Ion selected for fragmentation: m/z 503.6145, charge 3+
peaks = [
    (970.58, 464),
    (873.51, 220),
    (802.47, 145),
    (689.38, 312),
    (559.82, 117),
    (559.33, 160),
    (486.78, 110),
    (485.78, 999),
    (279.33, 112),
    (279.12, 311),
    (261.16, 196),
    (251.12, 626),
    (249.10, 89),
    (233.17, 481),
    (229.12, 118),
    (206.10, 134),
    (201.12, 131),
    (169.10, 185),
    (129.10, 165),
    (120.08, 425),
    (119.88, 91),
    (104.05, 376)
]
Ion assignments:
y6 689.38
y7 802.47
y8 873.51
y9 970.58
y9^2+ 485.78
y10^2+ 559.33
b2 279.12
y1-H2O 129.10
a2 251.12
int PA 169.10
int ID-CO 201.12
int ID 229.12
int FI-CO 233.17
int FI 261.16
Imm-M 104.05
Imm-F 120.08
Likeliest peptide: MFIFPAIDLKEGK (confidence 99%)
Modifications: none; Precursor mass error: +7.1 ppm; Intensity explained: 89%; Cleavages seen: 6 of 12; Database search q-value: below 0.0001; From protein: 1-(5-phosphoribosyl)-5-[(5-phosphoribosylamino)methylideneamino] imidazole-4-carboxamide isomerase (hisA, A0A8S0XCF9); Organism: Acididesulfobacillus acetoxydans; Measured neutral mass: 1507.822 Da

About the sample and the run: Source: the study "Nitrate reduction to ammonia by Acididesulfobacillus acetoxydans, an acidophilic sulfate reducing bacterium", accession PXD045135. Sample species: Acididesulfobacillus acetoxydans. Recorded for this sample: strain: DSM 29876; material: cells; medium: anoxic basal medium with glycerol and yeast extract; time: mid-exponential phase; treatment: nitrate as electron acceptor (20 mM nitrate). The protein sample was treated with trypsin for digestion. Fragment spectra were generated by HCD and measured on Orbitrap Exploris 480.